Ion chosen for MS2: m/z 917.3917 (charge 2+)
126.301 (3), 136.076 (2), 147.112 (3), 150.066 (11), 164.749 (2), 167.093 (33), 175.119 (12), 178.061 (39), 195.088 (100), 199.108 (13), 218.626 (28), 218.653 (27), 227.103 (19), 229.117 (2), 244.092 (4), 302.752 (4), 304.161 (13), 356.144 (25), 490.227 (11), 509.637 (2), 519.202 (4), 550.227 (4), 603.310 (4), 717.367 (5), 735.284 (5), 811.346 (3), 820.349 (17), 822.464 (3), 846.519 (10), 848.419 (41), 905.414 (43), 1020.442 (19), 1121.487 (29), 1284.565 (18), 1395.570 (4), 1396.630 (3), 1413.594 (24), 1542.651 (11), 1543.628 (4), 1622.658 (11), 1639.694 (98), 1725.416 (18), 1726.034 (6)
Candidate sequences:
1) GHPEEYTDGMNLGEER (confident, 99%)
Modifications: none
Molecular formula: C75H112N22O30S
Error: +2.9 ppm
Intensity explained: 67%
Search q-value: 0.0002
Source protein: Calcium-transporting ATPase (PMCA, Q59DP9)
Observed mass: 1832.769 Da
Annotated peaks: 136.076 imm Y | 167.093 a2 | 175.119 y1 | 195.088 b2 | 199.108 int. PE-CO | 227.103 int. PE | 304.161 y2 | 356.144 int. PEE | 490.227 y4 | 550.227 b5 | 603.310 y5 | 735.284 int. PEEYTD | 811.346 y14-H2O 2+ | 820.349 y14 2+ | 905.414 y8 | 1020.442 y9 | 1121.487 y10 | 1413.594 y12 | 1542.651 y13 | 1622.658 y14-NH3 | 1639.694 y14

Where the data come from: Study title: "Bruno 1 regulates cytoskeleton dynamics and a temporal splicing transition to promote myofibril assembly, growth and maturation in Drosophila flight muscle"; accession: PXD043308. In terms of species, the sample is from Drosophila melanogaster. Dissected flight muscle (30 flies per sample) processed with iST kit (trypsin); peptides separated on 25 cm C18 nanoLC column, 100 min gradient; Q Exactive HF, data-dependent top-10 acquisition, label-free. Conditions of this sample: material: flight muscle. Cleaved with trypsin. Fragment spectra were generated by HCD and measured on Q Exactive HF.